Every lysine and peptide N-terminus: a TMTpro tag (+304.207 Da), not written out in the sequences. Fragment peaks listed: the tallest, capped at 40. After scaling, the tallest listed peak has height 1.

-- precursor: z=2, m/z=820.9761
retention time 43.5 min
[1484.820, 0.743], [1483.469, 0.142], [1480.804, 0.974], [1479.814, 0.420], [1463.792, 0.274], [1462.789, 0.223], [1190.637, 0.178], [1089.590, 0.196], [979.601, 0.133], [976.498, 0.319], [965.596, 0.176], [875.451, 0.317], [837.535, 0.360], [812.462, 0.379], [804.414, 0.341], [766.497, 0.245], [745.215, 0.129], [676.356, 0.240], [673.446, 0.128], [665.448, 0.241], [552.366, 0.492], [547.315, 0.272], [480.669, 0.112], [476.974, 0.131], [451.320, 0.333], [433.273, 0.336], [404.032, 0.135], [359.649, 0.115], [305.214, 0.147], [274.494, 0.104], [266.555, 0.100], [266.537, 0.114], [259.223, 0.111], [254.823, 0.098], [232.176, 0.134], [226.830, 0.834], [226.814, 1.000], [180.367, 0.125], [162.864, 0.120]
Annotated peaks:
mz,ion
305.21,tag ion
433.27,b1
451.32,y1
547.32,b2
552.37,y2
665.45,y3
676.36,b3
766.50,y4
804.41,b4
812.46,precursor-NH3++
837.54,y5
875.45,b5
965.60,y6
976.50,b6
1089.59,b7
1190.64,b8
Shortlist:
- QNEQATLTK | 99%
Mods: only the fixed ones; Matched intensity: 42%; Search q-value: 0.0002

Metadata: The proteins underwent trypsin digestion. What were the spectra measured on? Orbitrap Fusion Lumos.